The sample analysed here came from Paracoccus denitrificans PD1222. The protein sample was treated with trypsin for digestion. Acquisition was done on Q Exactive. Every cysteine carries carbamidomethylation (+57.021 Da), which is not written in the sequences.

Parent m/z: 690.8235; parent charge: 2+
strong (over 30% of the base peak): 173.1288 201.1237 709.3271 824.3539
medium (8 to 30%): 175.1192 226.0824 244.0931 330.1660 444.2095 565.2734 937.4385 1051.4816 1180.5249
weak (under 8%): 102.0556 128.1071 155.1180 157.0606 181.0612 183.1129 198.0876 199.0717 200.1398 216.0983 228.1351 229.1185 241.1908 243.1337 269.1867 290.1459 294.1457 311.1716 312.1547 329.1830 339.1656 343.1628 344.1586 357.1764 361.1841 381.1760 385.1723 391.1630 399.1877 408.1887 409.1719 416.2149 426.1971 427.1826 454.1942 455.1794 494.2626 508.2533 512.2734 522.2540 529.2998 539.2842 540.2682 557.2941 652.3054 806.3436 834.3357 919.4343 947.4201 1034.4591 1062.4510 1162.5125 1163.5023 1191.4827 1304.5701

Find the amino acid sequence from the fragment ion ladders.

With a charge of 2+, the precursor at m/z 690.8235 amounts to 1379.632 Da as a neutral molecule.

Beginning at water plus a proton (19.018), read the y ions from the C-terminus:
y1 175.1192: +156.1014 = R
y2 290.1459: +115.0267 = D
y3 361.1841: +71.0382 = A
y4 508.2533: +147.0692 = F
y5 565.2734: +57.0201 = G
y6 652.3054: +87.0320 = S
y7 709.3271: +57.0217 = G
y8 824.3539: +115.0268 = D
y9 937.4385: +113.0846 = L/I
y10 1051.4816: +114.0431 = N
y11 1180.5249: +129.0433 = E
From the last y ion up to MH+: 200.11 = maybe L/I + S, or T + V; order not shown

b ions: N-terminus first, starting mass one proton (1.007):
b2 201.1237: +200.1164 = maybe L/I + S, or T + V; order not shown
b3 330.1660: +129.0423 = E
b4 444.2095: +114.0435 = N
b5 557.2941: +113.0846 = L/I

From these steps alone: <200.1164>ENLDGSGFADR. Mass does not tell L from I, so L stands for either.

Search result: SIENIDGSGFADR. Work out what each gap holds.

SI accounts for the 200.1164 gap (calc. 200.116).
The whole peptide comes to 1379.632 Da, against 1379.632 measured.

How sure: almost certain
Fragment assignments: 175.1192 [y1], 290.1459 [y2], 361.1841 [y3], 508.2533 [y4], 565.2734 [y5], 652.3054 [y6], 709.3271 [y7], 824.3539 [y8], 937.4385 [y9], 1051.4816 [y10], 1180.5249 [y11], 201.1237 [b2], 330.1660 [b3], 444.2095 [b4], 557.2941 [b5], 344.1586 [y3-NH3], 806.3436 [y8-H2O], 919.4343 [y9-H2O], 1034.4591 [y10-NH3], 1162.5125 [y11-H2O], 1163.5023 [y11-NH3], 183.1129 [b2-H2O], 312.1547 [b3-H2O], 426.1971 [b4-H2O], 427.1826 [b4-NH3], 539.2842 [b5-H2O], 540.2682 [b5-NH3], 173.1288 [a2], 416.2149 [a4], 529.2998 [a5], 200.1398 [internal NI-CO], 216.0983 [internal EN-CO], 226.0824 [internal EN-H2O], 228.1351 [internal NI], 229.1185 [internal ID], 243.1337 [internal IE], 244.0931 [internal EN], 339.1656 [internal IEN-H2O], 343.1628 [internal NID], 357.1764 [internal IEN], 391.1630 [internal GFAD], 102.0556 [imm. E]